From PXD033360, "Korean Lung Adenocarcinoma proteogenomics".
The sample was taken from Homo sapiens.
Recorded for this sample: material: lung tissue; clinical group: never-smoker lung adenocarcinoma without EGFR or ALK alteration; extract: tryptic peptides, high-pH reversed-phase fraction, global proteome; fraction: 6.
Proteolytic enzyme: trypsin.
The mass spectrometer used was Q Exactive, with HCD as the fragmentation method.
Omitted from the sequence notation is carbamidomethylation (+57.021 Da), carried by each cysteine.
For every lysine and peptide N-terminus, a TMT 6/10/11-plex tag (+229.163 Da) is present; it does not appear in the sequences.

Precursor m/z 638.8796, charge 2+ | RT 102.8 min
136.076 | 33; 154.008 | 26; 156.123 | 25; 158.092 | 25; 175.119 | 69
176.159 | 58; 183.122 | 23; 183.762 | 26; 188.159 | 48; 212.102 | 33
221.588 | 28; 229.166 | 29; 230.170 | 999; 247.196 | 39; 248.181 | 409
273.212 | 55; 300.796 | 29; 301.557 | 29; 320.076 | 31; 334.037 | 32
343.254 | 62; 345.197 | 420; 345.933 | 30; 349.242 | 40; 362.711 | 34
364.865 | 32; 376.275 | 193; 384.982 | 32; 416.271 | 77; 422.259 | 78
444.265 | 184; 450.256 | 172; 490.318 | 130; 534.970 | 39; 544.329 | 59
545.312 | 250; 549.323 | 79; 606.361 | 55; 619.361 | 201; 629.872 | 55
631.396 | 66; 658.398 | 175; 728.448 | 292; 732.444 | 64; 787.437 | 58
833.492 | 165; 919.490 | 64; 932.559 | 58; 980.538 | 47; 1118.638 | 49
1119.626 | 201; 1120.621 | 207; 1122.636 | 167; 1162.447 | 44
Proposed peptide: DVTIENK 0.99
Formula: C50[13C]8H99N11[15N]2O18
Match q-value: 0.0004
Precursor neutral mass: 1275.745 Da
Order not shown by the fragments: none
Fragment matches: cleaved tag at 230.17; b1 at 345.20; y1 at 376.28; a2 at 416.27; b2 at 444.27; y2 at 490.32; b3 at 545.31; y3 at 619.36; parent-H2O++ at 629.87; b4 at 658.40; y4 at 732.44; b5 at 787.44; y5 at 833.49; y6 at 932.56